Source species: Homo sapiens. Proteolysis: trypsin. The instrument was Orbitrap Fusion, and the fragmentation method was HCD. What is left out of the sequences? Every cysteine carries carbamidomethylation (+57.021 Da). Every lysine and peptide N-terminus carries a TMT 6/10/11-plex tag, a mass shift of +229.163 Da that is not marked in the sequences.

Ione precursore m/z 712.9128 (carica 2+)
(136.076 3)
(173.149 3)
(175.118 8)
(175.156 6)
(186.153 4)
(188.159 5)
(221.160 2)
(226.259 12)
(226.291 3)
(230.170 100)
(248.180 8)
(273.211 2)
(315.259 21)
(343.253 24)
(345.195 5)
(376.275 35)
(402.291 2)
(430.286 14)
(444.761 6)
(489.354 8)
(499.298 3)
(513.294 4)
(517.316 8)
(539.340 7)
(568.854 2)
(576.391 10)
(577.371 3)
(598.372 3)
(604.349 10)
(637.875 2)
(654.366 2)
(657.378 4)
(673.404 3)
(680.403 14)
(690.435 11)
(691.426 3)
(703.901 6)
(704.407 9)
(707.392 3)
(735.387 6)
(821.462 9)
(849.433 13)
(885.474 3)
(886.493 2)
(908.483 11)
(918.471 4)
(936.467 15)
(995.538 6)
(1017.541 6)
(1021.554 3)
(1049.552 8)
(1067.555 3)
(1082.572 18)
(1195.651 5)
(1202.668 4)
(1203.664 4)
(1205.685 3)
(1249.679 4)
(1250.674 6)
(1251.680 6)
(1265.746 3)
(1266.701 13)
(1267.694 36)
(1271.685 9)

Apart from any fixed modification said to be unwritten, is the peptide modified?
The answer is no.

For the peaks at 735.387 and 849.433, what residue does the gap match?
Taking the difference yields 114.046, in agreement with asparagine (N), residue mass 114.043.

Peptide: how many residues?
9 residues in total.

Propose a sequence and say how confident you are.
LSSSMNSIK 99%

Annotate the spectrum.
376.275 y1 | 489.354 y2 | 576.391 y3 | 690.435 y4 | 821.462 y5 | 995.538 y7 | 1082.572 y8 | 343.253 b1 | 430.286 b2 | 517.316 b3 | 604.349 b4 | 735.387 b5 | 849.433 b6 | 936.467 b7 | 1049.552 b8 | 673.404 y4-NH3 | 315.259 a1 | 402.291 a2 | 707.392 a5 | 1021.554 a8 | 703.901 parent-H2O(2+) | 704.407 parent-NH3(2+) | 230.170 tag ion

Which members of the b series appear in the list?
b1, b2, b3, b4, b5, b6, b7 and b8.

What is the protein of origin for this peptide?
ELKS/Rab6-interacting/CAST family member 1 (ERC1, Q8IUD2), residues 179 to 187.

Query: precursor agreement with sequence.
The theoretical value, m/z 712.9128, yields a relative error of 0.0 ppm.